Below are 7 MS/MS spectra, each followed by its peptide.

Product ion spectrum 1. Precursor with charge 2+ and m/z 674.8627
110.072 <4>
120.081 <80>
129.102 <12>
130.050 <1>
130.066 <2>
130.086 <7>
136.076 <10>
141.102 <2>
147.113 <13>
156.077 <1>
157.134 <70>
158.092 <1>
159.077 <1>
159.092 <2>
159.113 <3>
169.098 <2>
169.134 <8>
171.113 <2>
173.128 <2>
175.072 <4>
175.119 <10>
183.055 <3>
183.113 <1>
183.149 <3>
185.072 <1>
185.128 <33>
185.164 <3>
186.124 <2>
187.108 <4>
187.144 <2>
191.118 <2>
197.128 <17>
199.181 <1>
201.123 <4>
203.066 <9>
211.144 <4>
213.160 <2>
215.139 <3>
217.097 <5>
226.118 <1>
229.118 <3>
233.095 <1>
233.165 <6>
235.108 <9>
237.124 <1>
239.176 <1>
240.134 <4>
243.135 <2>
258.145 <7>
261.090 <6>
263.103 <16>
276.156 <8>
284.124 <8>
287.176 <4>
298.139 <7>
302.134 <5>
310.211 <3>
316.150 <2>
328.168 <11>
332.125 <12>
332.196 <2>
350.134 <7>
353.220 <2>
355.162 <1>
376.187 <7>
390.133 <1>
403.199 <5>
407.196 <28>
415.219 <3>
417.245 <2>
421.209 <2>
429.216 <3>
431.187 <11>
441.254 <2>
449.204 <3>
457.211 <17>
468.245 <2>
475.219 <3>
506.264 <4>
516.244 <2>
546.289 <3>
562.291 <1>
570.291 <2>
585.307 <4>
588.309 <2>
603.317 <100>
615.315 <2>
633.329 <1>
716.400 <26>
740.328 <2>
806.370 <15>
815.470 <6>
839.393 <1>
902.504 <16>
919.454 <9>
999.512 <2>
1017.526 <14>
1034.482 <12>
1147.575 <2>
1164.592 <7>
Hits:
1. ALFDSVIPVMEK | confident
Modified residues: none
Measured neutral mass: 1347.711 Da
Specificity: one end was not made by the enzyme
Matched peaks:
120.081,Imm-F
129.102,y1-H2O
130.086,y1-NH3
147.113,y1
157.134,a2
159.113,internal-SV-CO
169.098,internal-SV-H2O
169.134,internal-PV-CO
175.072,internal-DS-CO
183.149,internal-IP-CO
185.128,b2
185.164,internal-VI-CO
187.108,internal-SV
197.128,internal-PV
203.066,internal-DS
211.144,internal-IP
213.160,internal-VI
233.095,internal-ME-CO
235.108,internal-FD-CO
258.145,y2-H2O
261.090,internal-ME
263.103,internal-FD
276.156,y2
284.124,internal-DSV-H2O
302.134,internal-DSV
310.211,internal-VIP
328.168,internal-PVM
332.125,internal-FDS-H2O
332.196,b3
350.134,internal-FDS
376.187,internal-LFD
407.196,y3
415.219,internal-DSVI
429.216,b4-H2O
441.254,internal-IPVM
449.204,internal-FDSV
457.211,internal-PVME
506.264,y4
516.244,b5-H2O
585.307,y5-H2O
603.317,y5
615.315,b6-H2O
633.329,b6
716.400,y6
815.470,y7
902.504,y8
999.512,y9-H2O
1017.526,y9
1147.575,y10-NH3
1164.592,y10

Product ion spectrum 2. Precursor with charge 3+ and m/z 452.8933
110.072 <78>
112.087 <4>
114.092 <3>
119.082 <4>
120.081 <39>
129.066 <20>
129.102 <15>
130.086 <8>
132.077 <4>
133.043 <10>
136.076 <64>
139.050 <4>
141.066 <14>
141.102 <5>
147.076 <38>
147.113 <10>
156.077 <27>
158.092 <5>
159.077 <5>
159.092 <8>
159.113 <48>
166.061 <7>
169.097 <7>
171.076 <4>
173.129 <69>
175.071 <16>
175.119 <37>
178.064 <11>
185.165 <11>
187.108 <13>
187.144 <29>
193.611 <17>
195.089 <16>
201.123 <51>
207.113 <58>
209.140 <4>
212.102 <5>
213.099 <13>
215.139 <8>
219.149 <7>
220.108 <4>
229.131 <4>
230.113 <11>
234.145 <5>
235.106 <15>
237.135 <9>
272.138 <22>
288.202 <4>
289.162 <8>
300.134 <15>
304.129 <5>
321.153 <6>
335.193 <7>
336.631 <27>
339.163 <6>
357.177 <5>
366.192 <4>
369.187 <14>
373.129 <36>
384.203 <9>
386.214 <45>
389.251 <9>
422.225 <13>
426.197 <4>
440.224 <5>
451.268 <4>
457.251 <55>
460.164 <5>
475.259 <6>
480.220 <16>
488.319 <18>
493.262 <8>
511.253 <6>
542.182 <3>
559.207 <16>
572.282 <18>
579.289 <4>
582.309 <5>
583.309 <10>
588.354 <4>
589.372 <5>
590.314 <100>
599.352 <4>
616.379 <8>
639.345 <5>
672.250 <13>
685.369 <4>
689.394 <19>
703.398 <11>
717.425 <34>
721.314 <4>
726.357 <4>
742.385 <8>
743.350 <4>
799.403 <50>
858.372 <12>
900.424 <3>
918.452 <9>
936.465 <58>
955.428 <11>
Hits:
1. SSFVHGGLDAPNR | confident
Modified residues: none
Measured neutral mass: 1355.658 Da
Specificity: one end was not made by the enzyme
Matched peaks:
110.072,Imm-H
112.087,Imm-R-NH3
120.081,Imm-F
147.076,a2
158.092,y1-NH3
175.071,b2
175.119,y1
193.611,y3++
229.131,y4++
272.138,y2-NH3
289.162,y2
304.129,b3-H2O
357.177,internal-GLDA
369.187,y3-NH3
384.203,internal-FVH
386.214,y3
440.224,y4-NH3
457.251,y4
572.282,y5
685.369,y6
742.385,y7
799.403,y8
900.424,b9
918.452,y9-H2O
936.465,y9

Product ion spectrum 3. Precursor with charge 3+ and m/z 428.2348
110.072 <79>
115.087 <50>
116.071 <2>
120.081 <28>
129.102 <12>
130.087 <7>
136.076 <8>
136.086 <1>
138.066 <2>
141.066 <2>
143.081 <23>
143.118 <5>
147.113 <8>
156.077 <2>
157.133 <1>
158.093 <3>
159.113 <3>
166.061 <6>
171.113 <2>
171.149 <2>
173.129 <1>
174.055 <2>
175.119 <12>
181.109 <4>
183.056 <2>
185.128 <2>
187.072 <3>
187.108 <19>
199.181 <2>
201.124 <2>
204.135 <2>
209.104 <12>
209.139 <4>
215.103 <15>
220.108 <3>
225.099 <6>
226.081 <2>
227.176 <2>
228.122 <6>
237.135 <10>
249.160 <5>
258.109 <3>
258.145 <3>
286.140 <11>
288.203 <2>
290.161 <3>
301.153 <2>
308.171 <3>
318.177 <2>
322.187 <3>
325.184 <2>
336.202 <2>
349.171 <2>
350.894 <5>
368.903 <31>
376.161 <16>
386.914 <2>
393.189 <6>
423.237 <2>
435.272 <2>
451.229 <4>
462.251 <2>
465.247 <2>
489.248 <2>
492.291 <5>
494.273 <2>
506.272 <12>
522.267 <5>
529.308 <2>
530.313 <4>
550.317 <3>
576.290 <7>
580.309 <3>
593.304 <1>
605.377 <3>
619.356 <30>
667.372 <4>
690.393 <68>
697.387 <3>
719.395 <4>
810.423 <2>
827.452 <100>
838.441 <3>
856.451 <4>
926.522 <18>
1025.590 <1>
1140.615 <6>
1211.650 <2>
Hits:
1. AADVVHALLW(diox)R | fairly confident
Modified residues: dioxidation on W10
Taxon: Spodoptera frugiperda
Measured neutral mass: 1281.683 Da
Matched peaks:
110.072,Imm-H
115.087,a2
143.081,b2
157.133,internal-AL-CO
158.093,y1-NH3
175.119,y1
181.109,internal-HA-CO
185.128,internal-AL
187.072,internal-AD
187.108,internal-DV-CO
199.181,internal-LL-CO
209.104,internal-HA
209.139,internal-VH-CO
215.103,internal-DV
227.176,internal-LL
237.135,internal-VH
258.109,b3
286.140,internal-ADV
308.171,internal-VHA
322.187,internal-HAL
336.202,internal-VVH
376.161,y2-NH3
393.189,y2
435.272,internal-HALL
451.229,internal-DVVH
489.248,y3-NH3
506.272,y3
593.304,b6
619.356,y4
690.393,y5
810.423,y6-NH3
827.452,y6
926.522,y7
1025.590,y8
1140.615,y9
1211.650,y10

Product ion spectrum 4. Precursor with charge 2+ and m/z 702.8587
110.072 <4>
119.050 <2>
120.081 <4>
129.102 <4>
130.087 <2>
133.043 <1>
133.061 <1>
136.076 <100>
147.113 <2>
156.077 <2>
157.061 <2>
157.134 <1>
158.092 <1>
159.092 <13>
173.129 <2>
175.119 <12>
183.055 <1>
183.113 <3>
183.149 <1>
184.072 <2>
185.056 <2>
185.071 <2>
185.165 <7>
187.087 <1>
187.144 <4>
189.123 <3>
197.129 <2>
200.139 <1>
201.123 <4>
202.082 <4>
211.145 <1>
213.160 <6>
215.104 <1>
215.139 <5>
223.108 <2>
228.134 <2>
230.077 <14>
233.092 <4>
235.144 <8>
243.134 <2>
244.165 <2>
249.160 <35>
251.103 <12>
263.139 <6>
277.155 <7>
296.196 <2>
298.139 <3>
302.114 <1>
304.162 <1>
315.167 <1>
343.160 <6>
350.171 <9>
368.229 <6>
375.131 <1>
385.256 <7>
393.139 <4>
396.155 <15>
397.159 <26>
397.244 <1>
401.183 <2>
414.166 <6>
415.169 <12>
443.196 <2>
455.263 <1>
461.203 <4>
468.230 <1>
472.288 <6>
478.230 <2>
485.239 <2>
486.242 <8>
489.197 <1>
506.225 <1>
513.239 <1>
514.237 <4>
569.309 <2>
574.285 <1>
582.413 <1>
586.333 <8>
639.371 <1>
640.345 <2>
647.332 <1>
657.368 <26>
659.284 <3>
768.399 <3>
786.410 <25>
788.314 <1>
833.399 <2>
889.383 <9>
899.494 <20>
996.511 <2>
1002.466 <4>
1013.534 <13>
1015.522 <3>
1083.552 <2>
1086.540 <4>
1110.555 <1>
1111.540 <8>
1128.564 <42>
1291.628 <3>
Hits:
1. LYN(deam)NLEANSPLR | confident
Modified residues: deamidation on N3
Measured neutral mass: 1403.703 Da
Matched peaks:
136.076,Imm-Y
158.092,y1-NH3
175.119,y1
183.149,internal-PL-CO
184.072,internal-NS-H2O
200.139,internal-NL-CO
202.082,internal-NS
211.145,internal-PL
215.139,internal-LE-CO
228.134,internal-NL
230.077,internal-N(deam)N
243.134,internal-LE
249.160,a2
277.155,b2
343.160,internal-N(deam)NL
368.229,y3-NH3
385.256,y3
393.139,internal-YN(deam)N
455.263,y4-NH3
472.288,y4
478.230,a4
489.197,b4-NH3
506.225,b4
569.309,y5-NH3
586.333,y5
640.345,y6-NH3
657.368,y6
768.399,y7-H2O
786.410,y7
899.494,y8
996.511,y9-NH3
1013.534,y9
1110.555,y10-H2O
1111.540,y10-NH3
1128.564,y10
1291.628,y11

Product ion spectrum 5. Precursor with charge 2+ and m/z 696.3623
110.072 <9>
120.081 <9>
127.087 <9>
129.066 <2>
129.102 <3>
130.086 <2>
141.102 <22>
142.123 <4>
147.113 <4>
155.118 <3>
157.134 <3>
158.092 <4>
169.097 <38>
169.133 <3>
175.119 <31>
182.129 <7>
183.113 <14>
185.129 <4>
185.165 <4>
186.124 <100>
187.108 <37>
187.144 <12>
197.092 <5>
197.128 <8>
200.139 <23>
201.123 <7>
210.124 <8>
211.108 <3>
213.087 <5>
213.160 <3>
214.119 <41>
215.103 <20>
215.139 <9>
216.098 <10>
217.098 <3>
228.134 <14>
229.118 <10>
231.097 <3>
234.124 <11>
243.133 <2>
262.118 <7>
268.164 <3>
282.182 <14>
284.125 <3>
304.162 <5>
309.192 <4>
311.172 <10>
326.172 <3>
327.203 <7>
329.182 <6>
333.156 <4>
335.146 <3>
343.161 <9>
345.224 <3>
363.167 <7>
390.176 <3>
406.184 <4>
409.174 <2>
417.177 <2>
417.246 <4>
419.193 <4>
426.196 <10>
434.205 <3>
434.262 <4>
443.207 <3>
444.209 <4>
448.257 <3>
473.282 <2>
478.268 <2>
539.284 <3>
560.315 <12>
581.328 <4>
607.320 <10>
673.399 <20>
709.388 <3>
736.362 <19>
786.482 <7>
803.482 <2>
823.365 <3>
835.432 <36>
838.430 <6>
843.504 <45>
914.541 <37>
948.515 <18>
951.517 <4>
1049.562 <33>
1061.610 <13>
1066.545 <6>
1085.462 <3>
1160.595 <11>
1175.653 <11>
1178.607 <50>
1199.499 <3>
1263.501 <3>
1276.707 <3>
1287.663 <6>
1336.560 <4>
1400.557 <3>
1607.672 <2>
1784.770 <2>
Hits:
1. NVETIVEW(kyn)IER | fairly confident
Modified residues: oxidation to kynurenine on W8
Measured neutral mass: 1390.710 Da
Matched peaks:
158.092,y1-NH3
175.119,y1
186.124,a2
197.092,b2-NH3
214.119,b2
304.162,y2
343.161,b3
417.246,y3
419.193,internal-VEW(kyn)
426.196,b4-H2O
444.209,b4
539.284,b5-H2O
607.320,y4
736.362,y5
835.432,y6
948.515,y7
1049.562,y8
1160.595,y9-H2O
1178.607,y9

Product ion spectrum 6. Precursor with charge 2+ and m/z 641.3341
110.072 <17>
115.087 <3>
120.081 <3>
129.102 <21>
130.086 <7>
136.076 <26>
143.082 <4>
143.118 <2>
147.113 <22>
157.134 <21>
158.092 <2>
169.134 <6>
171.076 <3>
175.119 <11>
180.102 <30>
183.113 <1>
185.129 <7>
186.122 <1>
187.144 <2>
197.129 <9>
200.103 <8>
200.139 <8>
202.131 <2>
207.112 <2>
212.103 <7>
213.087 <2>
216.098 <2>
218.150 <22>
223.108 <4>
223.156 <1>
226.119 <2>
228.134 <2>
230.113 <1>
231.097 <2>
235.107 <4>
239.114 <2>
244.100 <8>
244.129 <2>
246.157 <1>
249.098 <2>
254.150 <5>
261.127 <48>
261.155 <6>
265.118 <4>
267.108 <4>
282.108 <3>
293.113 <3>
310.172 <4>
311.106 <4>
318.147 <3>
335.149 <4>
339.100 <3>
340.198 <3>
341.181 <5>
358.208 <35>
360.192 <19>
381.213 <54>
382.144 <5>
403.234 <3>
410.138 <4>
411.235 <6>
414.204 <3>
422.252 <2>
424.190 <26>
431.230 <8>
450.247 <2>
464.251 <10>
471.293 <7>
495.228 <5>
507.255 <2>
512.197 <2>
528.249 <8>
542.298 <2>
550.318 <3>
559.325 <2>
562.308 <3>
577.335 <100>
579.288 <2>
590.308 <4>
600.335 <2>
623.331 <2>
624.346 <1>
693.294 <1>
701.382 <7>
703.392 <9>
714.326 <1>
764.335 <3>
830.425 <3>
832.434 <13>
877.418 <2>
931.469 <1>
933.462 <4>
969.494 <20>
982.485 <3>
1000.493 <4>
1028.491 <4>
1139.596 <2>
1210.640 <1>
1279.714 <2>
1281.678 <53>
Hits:
1. AAGLHELC(cam)ALAR | fairly confident
Modified residues: carbamidomethylation on C8
Measured neutral mass: 1280.654 Da
Specificity: one end was not made by the enzyme
Matched peaks:
110.072,Imm-H
115.087,a2
143.082,b2
158.092,y1-NH3
175.119,y1
200.103,b3
246.157,y2
422.252,a5
450.247,b5
579.288,b6
590.308,y5
703.392,y6
832.434,y7
969.494,y8
1139.596,y10
1210.640,y11
1281.678,prec

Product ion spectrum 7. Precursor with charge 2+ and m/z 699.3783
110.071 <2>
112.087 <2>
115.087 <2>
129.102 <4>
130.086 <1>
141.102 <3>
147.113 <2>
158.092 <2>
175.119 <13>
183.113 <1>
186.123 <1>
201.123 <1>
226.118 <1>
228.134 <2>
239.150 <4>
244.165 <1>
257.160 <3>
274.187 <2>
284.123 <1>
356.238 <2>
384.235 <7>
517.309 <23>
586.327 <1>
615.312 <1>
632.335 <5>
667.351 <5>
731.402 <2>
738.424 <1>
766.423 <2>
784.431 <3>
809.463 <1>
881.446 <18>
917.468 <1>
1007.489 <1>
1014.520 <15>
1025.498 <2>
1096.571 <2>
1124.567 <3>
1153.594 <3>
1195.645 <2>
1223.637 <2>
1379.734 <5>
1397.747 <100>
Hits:
1. GAVRPGEVN(deam)GSVVR | confident
Modified residues: deamidation on N9
Measured neutral mass: 1396.742 Da
Matched peaks:
112.087,Imm-R-NH3
158.092,y1-NH3
175.119,y1
228.134,b3
257.160,y2-NH3
274.187,y2
284.123,internal-PGE
356.238,a4
384.235,b4
517.309,y5
615.312,y6-NH3
632.335,y6
667.351,b7
731.402,y7
738.424,a8
766.423,b8
881.446,b9
917.468,y9
1007.489,b11-H2O
1014.520,y10
1025.498,b11
1096.571,a12
1124.567,b12
1153.594,y11-NH3
1195.645,a13
1223.637,b13
1397.747,prec

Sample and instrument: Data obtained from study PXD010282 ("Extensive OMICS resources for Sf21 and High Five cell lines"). The study's record names Spodoptera frugiperda and Trichoplusia ni. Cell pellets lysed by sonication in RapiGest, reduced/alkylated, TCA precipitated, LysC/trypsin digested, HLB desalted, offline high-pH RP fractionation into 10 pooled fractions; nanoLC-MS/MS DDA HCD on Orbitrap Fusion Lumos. The enzyme used for digestion was trypsin. The peak lists were processed by MaxQuant, which moves fragments of known charge to their 1+ m/z.